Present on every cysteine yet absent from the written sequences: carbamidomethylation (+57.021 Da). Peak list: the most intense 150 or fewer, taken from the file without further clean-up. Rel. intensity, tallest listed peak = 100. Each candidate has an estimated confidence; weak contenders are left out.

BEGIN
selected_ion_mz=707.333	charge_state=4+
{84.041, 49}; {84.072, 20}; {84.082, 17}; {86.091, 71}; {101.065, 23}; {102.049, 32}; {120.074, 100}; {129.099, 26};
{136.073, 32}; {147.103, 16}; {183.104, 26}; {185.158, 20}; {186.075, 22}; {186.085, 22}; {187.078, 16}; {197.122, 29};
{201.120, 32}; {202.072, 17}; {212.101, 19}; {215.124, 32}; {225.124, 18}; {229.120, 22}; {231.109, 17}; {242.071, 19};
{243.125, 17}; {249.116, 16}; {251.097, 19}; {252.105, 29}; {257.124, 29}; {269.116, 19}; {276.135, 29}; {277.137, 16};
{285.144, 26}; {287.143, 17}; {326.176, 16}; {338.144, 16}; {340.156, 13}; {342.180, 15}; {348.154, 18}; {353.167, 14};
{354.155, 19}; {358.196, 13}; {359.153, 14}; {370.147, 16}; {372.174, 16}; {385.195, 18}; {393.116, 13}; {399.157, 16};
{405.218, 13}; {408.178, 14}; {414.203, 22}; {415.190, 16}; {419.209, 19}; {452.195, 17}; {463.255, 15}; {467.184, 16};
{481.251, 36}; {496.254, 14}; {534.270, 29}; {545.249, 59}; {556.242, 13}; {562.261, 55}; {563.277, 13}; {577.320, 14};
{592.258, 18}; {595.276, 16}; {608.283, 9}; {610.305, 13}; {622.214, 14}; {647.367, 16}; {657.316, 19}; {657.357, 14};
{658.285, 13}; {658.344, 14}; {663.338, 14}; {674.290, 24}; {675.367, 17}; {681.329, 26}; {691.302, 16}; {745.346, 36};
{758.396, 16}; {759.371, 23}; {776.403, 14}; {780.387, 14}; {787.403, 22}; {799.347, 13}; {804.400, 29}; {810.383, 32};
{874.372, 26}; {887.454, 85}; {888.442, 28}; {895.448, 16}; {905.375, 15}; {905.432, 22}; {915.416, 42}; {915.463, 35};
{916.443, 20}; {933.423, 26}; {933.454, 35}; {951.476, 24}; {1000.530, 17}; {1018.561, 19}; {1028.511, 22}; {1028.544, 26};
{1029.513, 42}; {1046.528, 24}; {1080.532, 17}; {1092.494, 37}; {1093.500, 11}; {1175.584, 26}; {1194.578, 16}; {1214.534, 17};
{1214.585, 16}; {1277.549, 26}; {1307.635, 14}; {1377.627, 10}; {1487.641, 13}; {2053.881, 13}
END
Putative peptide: ELEFREELFQEVGQAFEAEHNM(ox)K, 90%
Elemental formula: C124H184N32O42S
Calculated monoisotopic mass: 2825.2967 Da
Protein: SPbeta prophage-derived aminoglycoside N(3')-acetyltransferase-like protein YokD (yokD, O32003)
Location: 215-237
Taxon: Bacillus subtilis
Order not shown by the fragments: E1-E3, F4-E6, F9-V12, G13-Q14, A15-F16, H20-K23
Peaks accounted for: 84.082 [imm(K-17)]; 225.124 [b2-18]; 249.116 [y6^3]; 372.174 [b3]; 481.251 [y4-64]; 545.249 [y4]; 674.290 [y5]; 681.329 [y6-64]; 804.400 [b6]; 874.372 [y7]; 905.432 [a7]; 915.416 [b7-18]; 933.423 [b7]; 1028.511 [b8-18]; 1046.528 [b8]; 1092.494 [y9]; 1093.500 [y9 M+1]; 1175.584 [b9-18]; 1277.549 [y11]; 1487.641 [y13-18]

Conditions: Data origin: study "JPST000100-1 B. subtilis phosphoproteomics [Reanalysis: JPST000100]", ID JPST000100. Derived from Bacillus subtilis. Protease for the digest: trypsin. Acquisition was done on TripleTOF 5600.